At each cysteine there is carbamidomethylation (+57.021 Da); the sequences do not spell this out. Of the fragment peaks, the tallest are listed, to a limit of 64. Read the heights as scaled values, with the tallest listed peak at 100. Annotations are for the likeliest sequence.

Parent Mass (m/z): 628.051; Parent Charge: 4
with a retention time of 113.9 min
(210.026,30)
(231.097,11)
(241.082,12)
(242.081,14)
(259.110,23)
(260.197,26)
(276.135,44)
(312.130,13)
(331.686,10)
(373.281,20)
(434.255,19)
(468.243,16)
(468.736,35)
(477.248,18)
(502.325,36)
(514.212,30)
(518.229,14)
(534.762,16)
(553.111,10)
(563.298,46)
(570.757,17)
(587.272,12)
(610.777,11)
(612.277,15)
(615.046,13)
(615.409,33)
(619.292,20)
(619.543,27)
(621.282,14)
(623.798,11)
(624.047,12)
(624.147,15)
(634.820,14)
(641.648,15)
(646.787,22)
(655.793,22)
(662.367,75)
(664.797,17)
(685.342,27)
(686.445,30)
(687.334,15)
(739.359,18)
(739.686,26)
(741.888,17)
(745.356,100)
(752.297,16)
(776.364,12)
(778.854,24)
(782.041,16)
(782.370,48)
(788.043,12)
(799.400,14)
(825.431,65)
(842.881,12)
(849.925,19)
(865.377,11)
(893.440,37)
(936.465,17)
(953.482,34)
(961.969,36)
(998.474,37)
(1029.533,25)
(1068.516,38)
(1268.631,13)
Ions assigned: 745.356 y19+++; 662.367 y5+; 825.431 y6+; 563.298 y4+; 276.135 b2+; 1068.516 y8+; 893.440 y15++; 961.969 y16++; 468.736 y7-NH3++; 953.482 y7+; 514.212 b9++; 685.342 y11++; 778.854 b14++; 259.110 b2-NH3+; 655.793 b12-H2O++; 849.925 y14++; 434.255 y3+; 477.248 y7++; 741.888 y12++; 570.757 b10++; 936.465 y7-NH3+; 664.797 b12++; 534.762 y8++; 468.243 y7-H2O++; 687.334 y17+++; 641.648 y16+++; 612.277 b11-H2O++; 799.400 y13++; 621.282 b11++; 634.820 y10++; 1268.631 y10+; 312.130 int. SSH; 788.043 y20+++; 624.047 precursor-NH3++++ M+1; 842.881 b15++; 623.798 precursor-NH3++++; 331.686 y5++
What it could be:
- FQSSHHSTDITSLDQYVERMK - 0.99
Intensity explained: 63%; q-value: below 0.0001; Species: Mus musculus; Neutral mass: 2508.175 Da

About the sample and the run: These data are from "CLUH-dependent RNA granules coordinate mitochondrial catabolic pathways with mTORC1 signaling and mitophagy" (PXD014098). Sample origin: Mus musculus. Proteins extracted in 4% SDS, acetone precipitated, reduced/alkylated, LysC/trypsin digested, SDB-RPS StageTip desalted; Easy nLC 1000 with 50 cm C18 column, 240 min gradient, Q Exactive Plus DDA top10 HCD; MaxQuant LFQ. The sample: material: primary hepatocytes; genotype: liver-specific Cluh knockout. Protease: trypsin. Fragmentation method: HCD.